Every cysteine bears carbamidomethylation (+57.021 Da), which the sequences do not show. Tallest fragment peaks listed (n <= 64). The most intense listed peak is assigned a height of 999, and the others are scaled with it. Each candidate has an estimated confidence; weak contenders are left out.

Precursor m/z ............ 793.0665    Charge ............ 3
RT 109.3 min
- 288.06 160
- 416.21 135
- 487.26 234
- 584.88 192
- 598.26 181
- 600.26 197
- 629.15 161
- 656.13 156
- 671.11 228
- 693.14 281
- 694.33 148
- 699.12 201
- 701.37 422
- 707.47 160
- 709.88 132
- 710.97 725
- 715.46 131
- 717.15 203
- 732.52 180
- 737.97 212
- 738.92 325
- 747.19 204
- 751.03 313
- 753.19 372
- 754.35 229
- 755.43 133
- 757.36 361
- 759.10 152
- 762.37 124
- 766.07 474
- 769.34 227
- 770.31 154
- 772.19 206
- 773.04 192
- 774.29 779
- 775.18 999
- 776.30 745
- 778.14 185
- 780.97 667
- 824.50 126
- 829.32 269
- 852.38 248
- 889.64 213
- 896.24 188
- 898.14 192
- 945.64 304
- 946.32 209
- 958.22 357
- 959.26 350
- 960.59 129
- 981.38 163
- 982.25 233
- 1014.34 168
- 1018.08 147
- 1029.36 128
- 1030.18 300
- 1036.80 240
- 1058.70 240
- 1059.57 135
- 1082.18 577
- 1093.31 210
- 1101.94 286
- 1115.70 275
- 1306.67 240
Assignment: DVLDGSSVGFVETIENDLAQLR (confidence 0.99)
Formula: C102H165N27O38
Explained intensity: 35%
Bond coverage: 13 of 21
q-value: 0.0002
Residues the ladder does not order: D1-V2, L3-S6, V8-G9, F10-T13
Annotation: 288.06 is y2, 416.21 is y3, 487.26 is y4, 600.26 is y5, 715.46 is y6, 829.32 is y7, 958.22 is y8, 774.29 is y13 2+, 852.38 is y15 2+, 896.24 is y16 2+, 1082.18 is y20 2+, 1306.67 is b13, 775.18 is b15 2+, 889.64 is b17 2+, 945.64 is b18 2+, 981.38 is b19 2+, 1101.94 is b21 2+, 656.13 is b7-H2O, 701.37 is y12 2+ or b14-H2O 2+

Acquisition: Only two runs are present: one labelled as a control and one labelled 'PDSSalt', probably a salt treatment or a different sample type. Proteolysis was carried out with trypsin. Fragmentation was carried out by CID. Expect fragment mass errors of up to 0.5 m/z.